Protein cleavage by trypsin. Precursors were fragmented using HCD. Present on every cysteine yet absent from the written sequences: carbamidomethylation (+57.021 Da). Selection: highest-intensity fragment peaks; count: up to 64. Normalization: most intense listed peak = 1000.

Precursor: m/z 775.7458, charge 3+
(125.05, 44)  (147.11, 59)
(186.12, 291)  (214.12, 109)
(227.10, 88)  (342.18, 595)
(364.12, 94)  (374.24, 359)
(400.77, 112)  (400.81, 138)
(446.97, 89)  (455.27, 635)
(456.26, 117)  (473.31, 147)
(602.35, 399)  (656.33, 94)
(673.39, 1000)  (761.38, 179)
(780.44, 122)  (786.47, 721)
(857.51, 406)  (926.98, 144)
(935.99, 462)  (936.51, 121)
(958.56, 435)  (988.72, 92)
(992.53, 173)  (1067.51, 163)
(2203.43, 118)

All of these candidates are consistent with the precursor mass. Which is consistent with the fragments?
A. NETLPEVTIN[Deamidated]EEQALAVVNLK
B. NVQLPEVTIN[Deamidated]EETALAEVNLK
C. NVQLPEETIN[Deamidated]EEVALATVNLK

It's B: NVQLPEVTIN[Deamidated]EETALAEVNLK. Matches among the b and y ions: 3 for A, 14 for B and 8 for C.

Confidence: confident
Annotation:
- y1, 147.11
- y3, 374.24
- y4, 473.31
- y5, 602.35
- y6, 673.39
- y7, 786.47
- y8, 857.51
- y9, 958.56
- y17++, 935.99
- y18++, 992.53
- b2, 214.12
- b3, 342.18
- b4, 455.27
- b7, 780.44
- y17-H2O++, 926.98
- a2, 186.12
- int PE, 227.10